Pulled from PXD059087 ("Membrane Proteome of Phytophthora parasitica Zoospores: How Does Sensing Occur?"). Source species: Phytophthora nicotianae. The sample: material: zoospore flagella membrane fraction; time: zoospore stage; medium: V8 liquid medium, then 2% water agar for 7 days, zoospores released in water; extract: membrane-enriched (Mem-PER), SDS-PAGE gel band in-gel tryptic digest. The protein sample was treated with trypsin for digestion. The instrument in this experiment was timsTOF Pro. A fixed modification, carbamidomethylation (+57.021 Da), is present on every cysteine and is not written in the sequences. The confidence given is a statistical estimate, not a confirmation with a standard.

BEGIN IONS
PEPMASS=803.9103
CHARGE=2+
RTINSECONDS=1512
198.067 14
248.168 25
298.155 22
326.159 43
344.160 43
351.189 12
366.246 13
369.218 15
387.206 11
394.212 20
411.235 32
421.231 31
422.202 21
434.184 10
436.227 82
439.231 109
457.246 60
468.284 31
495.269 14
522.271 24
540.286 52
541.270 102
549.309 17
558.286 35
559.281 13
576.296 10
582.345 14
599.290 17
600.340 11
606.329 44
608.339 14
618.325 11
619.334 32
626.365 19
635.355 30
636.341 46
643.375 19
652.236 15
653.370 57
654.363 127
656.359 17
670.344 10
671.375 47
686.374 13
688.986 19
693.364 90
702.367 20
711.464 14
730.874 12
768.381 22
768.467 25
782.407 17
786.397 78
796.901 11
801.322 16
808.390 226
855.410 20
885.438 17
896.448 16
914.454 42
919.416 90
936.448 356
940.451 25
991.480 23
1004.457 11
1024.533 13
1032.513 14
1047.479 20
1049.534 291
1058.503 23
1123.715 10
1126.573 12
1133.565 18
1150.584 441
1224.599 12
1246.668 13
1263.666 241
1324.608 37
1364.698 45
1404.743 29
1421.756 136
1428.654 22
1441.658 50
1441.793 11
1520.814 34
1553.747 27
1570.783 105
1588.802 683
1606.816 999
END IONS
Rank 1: ANGTLTIQDSGIGMTK (confidence 99%)
Modifications: none
Theoretical neutral mass: 1605.8032 Da
Error: +1.8 ppm
Precursor neutral mass: 1605.806 Da
Residues whose order the peaks leave open: G13-K16
Interpreted peaks:
344.160  b4
436.227  y4
439.231  b5-H2O
457.246  b5
540.286  b6-H2O
541.270  b6-NH3
549.309  y5
558.286  b6
606.329  y6
653.370  b7-H2O
671.375  b7
693.364  y7
702.367  y14-H2O²⁺
768.381  y15²⁺
782.407  b8-NH3
808.390  y8
896.448  b9-H2O
914.454  b9
919.416  y9-NH3
936.448  y9
1032.513  y10-NH3
1049.534  y10
1058.503  b11
1133.565  y11-NH3
1150.584  y11
1263.666  y12
1364.698  y13
1421.756  y14
1606.816  parent